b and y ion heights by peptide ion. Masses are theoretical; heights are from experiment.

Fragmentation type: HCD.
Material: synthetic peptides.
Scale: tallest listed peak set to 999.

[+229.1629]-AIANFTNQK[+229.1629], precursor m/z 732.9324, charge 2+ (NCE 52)
	301.207[999] b1
	376.276[120] y1
	414.291[390] b2
	485.328[210] b3
	504.334[40] y2
	599.371[180] b4
	618.377[30] y3
	719.425[20] y4
	746.440[20] b5

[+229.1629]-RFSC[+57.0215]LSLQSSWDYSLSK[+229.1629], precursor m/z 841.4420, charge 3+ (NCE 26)
	376.276[421] y1
	386.271[53] b1
	390.705[26] b4²⁺
	447.247[53] b5²⁺
	463.308[815] y2
	490.763[263] b6²⁺
	547.305[158] b7²⁺
	576.392[447] y3
	611.334[579] b8²⁺
	654.850[289] b9²⁺
	663.424[789] y4
	698.366[237] b10²⁺
	791.406[158] b11²⁺
	826.487[657] y5
	848.919[999] b12²⁺
	893.486[53] b5
	930.451[158] b13²⁺
	941.514[552] y6
	973.967[131] b14²⁺
	980.518[131] b6
	1030.509[26] b15²⁺
	1074.025[26] b16²⁺
	1093.603[158] b7
	1127.593[210] y7
	1214.625[131] y8
	1221.661[105] b8
	1301.657[158] y9
	1308.693[53] b9
	1395.725[105] b10
	1429.716[26] y10
	1696.831[53] b12

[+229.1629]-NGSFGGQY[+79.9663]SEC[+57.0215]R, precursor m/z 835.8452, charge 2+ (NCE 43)
	175.119[629] y1
	335.150[999] y2
	344.213[609] b1
	401.235[340] b2
	464.192[120] y3
	488.267[639] b3
	551.224[140] y4
	635.335[350] b4
	692.357[380] b5
	749.378[320] b6
	794.254[50] y5
	877.437[430] b7
	979.334[110] y7
	1036.355[110] y8
	1120.466[30] b8
	1327.477[30] y11

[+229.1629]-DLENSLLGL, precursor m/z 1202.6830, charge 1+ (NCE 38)
	345.197[879] b1
	458.281[360] b2
	587.324[659] b3
	701.367[689] b4
	788.399[999] b5
	901.483[360] b6
	1014.567[110] b7
	1071.588[40] b8

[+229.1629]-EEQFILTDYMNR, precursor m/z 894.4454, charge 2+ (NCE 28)
	175.119[190] y1
	289.162[20] y2
	359.213[210] b1
	420.202[20] y3
	488.255[240] b2
	583.266[999] y4
	616.314[170] b3
	698.293[50] y5
	763.382[230] b4
	799.340[110] y6
	876.466[350] b5
	912.424[160] y7
	989.551[150] b6
	1025.508[90] y8
	1090.598[50] b7
	1172.577[110] y9
	1205.625[440] b8
	1300.635[80] y10
	1368.688[30] b9
	1429.678[70] y11

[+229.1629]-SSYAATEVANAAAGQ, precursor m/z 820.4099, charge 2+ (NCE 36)
	147.076[290] y1
	204.098[340] y2
	275.135[120] y3
	317.202[50] b1
	346.172[50] y4
	404.234[60] b2
	417.209[20] y5
	567.298[170] b3
	638.335[350] b4
	709.372[500] b5
	810.419[290] b6
	939.462[999] b7
	1038.531[300] b8
	1109.568[180] b9
	1223.611[100] b10
	1294.648[50] b11

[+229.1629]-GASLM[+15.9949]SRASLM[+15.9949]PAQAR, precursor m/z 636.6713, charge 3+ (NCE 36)
	175.119[881] y1
	246.156[86] y2
	271.656[150] y5²⁺
	287.192[54] b1
	358.229[118] b2
	374.215[54] y3
	445.261[322] b3
	474.760[118] b7²⁺
	510.279[21] b8²⁺
	542.305[795] y5
	553.795[107] b9²⁺
	558.345[516] b4
	558.801[129] y10²⁺
	602.317[161] y11²⁺
	610.337[999] b10²⁺
	675.834[43] y12²⁺
	683.855[247] b11²⁺
	689.340[129] y6
	705.380[183] b5
	732.381[54] b12²⁺
	792.412[75] b6
	802.424[86] y7
	831.929[54] b14²⁺
	889.456[86] y8
	960.493[118] y9

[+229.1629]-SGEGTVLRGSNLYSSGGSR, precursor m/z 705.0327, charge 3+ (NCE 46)
	175.119[869] y1
	262.151[80] y2
	317.202[260] b1
	319.172[60] y3
	374.224[230] b2
	376.194[240] y4
	463.226[250] y5
	503.266[460] b3
	550.258[410] y6
	560.288[470] b4
	644.346[619] b11²⁺
	661.335[999] b5
	700.888[230] b12²⁺
	713.321[370] y7
	760.404[679] b6
	805.916[130] y16²⁺
	826.405[180] y8
	873.488[140] b7
	940.448[110] y9
	1027.480[70] y10
	1084.502[380] y11

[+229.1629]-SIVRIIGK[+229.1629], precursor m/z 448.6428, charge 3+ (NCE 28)
	343.232[999] b4²⁺
	376.276[143] y1
	399.774[143] b5²⁺
	430.286[285] b2
	433.297[999] y2
	529.355[143] b3
	546.381[428] y3
	659.465[285] y4

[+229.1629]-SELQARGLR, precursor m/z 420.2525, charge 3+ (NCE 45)
	175.119[649] y1
	286.685[20] y5²⁺
	288.203[60] y2
	317.202[470] b1
	345.224[270] y3
	350.714[20] y6²⁺
	407.256[80] y7²⁺
	446.245[999] b2
	457.766[30] b6²⁺
	471.778[20] y8²⁺
	559.329[170] b3
	572.363[10] y5
	687.387[60] b4
	700.421[10] y6
	758.425[30] b5

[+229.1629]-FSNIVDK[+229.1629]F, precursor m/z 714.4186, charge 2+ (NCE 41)
	377.239[370] b1
	464.271[240] b2
	523.344[999] y2
	578.314[799] b3
	638.371[290] y3
	691.398[579] b4
	737.440[280] y4
	790.466[280] b5
	850.524[110] y5
	905.493[619] b6
	964.567[110] y6
	1051.599[230] y7

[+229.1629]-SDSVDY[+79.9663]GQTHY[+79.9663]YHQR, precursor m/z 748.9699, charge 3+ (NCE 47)
	175.119[500] y1
	303.178[300] y2
	317.202[120] b1
	432.229[759] b2
	440.236[250] y3
	492.198[70] y6²⁺
	519.261[639] b3
	603.300[300] y4
	618.330[250] b4
	733.357[999] b5
	846.329[240] y5
	976.386[50] b6
	983.388[80] y6
	1033.408[70] b7
	1084.436[40] y7
	1161.466[30] b8

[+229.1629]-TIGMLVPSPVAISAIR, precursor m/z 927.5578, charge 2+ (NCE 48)
	175.119[539] y1
	288.203[70] y2
	331.218[899] b1
	359.240[80] y3
	444.302[300] b2
	446.272[90] y4
	501.323[999] b3
	559.356[40] y5
	630.393[50] y6
	632.364[799] b4
	729.462[10] y7
	745.448[480] b5
	826.515[60] y8
	844.516[230] b6
	913.547[20] y9
	1010.599[200] y10
	1028.601[30] b8
	1109.668[40] y11
	1222.752[30] y12
	1410.814[40] y14
	1523.898[20] y15